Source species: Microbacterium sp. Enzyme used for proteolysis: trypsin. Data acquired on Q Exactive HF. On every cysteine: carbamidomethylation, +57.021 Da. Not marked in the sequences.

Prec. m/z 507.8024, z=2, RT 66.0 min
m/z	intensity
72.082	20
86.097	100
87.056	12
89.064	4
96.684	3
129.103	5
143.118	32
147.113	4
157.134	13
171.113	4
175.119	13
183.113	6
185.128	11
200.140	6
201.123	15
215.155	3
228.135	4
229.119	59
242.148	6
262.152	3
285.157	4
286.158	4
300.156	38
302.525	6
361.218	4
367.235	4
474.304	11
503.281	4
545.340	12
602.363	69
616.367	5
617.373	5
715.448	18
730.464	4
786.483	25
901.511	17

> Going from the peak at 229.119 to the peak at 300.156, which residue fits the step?
Here the gap is 71.037, a match for alanine (A) with its residue mass of 71.037.

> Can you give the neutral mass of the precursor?
In daltons, 1013.590, from (m/z − 1.00728) × 2.

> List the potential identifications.
LDALGALVSR
Certainty: very strong, 99%

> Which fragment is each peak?
86.10 (imm(L/I)), 602.36 (y(6)+), 229.12 (b(2)+), 300.16 (b(3)+), 143.12 (internal LG-CO), 786.48 (y(8)+), 72.08 (imm(V)), 715.45 (y(7)+), 901.51 (y(9)+), 201.12 (a(2)+), 157.13 (internal AL-CO), 175.12 (y(1)+), 545.34 (y(5)+), 185.13 (internal AL), 474.30 (y(4)+), 242.15 (internal ALG), 361.22 (y(3)+), 171.11 (internal LG), 262.15 (y(2)+)